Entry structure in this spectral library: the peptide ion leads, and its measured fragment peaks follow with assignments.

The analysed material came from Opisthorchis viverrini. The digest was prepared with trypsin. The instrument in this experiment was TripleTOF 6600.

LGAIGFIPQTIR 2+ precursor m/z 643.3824
133.085(0.083)  171.117(0.124) [b2+]  175.120(0.083) [y1+]  177.119(0.166)  242.151(0.166) [b3+]  299.164(0.083)  318.192(0.178) [internal-IGF]  327.243(0.415) [a4+]
355.243(0.230) [b4+]  367.225(0.083)  431.259(0.083)  439.220(0.094)  441.254(0.083)  446.246(0.230)  457.294(0.083)  458.291(0.124)
486.242(0.083)  503.274(0.095)  531.321(0.083)  559.311(0.178)  588.277(0.118)  597.332(0.083) [y5-NH3+]  614.365(1.000) [y5+]  634.379(0.083) [precursor-H2O++]
649.318(0.129)  672.424(0.166) [b7+]  727.462(0.333) [y6+]  732.402(0.094)  743.378(0.083)  844.429(0.083)  856.464(0.083)  874.533(0.166) [y7+]
885.542(0.083)  901.318(0.083)  931.485(0.332)  931.520(0.498)  931.540(0.415) [y8+]  931.577(0.249)  1044.644(0.083) [y9+]  1072.611(0.084)
Match probability: 99%

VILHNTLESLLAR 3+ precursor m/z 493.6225
120.079(0.172)  130.074(0.156)  133.084(0.398)  159.090(0.207)  175.118(0.147) [y1+]  177.116(0.354)  185.165(0.182) [a2+]  213.162(0.251) [b2+]
246.158(0.241) [y2+]  309.191(0.201)  316.711(0.138)  339.695(0.172) [b6++]  359.240(0.665) [y3+]  472.320(0.207) [y4+]  487.926(0.242)  547.359(0.141)
559.363(0.724) [y5+]  560.335(0.241) [b5-NH3+]  646.869(0.414)  647.387(0.139)  660.395(0.147) [b6-H2O+]  670.401(0.172) [y6-H2O+]  678.342(0.172)  678.388(0.587) [b6+]
688.361(0.207)  688.397(1.000) [y6+]  688.425(0.310)  745.470(0.141)  747.465(0.147)  763.479(0.201) [a7+]  791.459(0.147) [b7+]  791.521(0.241)
801.464(0.148) [y7+]  847.386(0.285)  921.516(0.147)  985.528(0.286)  1032.607(0.167)  1195.650(0.373)  1248.754(0.225) [y11-H2O+]  1266.716(0.586) [y11+]
Match probability: 90%

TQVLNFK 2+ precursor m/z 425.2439
119.081(0.139)  129.101(0.013) [y1-H2O+]  147.111(0.014) [y1+]  186.082(0.013)  186.095(0.013)  195.076(0.086)  202.119(0.040) [a2+]  212.104(0.040) [b2-H2O+]
213.089(0.027) [b2-NH3+]  228.138(0.016) [internal-QV]  230.115(0.414) [b2+]  231.112(0.019)  249.163(0.012)  294.181(0.045) [y2+]  327.204(0.022) [internal-VLN]  329.182(0.065) [b3+]
329.197(0.015)  374.724(0.023) [y6++]  375.206(0.015) [internal-LNF]  407.724(0.018)  408.214(0.048)  408.230(0.060) [y3+]  416.240(0.032) [precursor-H2O++]  442.272(0.017) [b4+]
521.307(0.278) [y4+]  573.340(0.022)  603.346(0.014) [y5-NH3+]  620.379(1.000) [y5+]  620.429(0.016)  621.362(0.057)  621.413(0.028)  623.282(0.025)
672.414(0.015)  730.425(0.054)  731.393(0.044)  731.422(0.059) [y6-NH3+]  736.403(0.020)  748.433(0.060) [y6+]  771.403(0.090)  832.462(0.156)
Match probability: 99%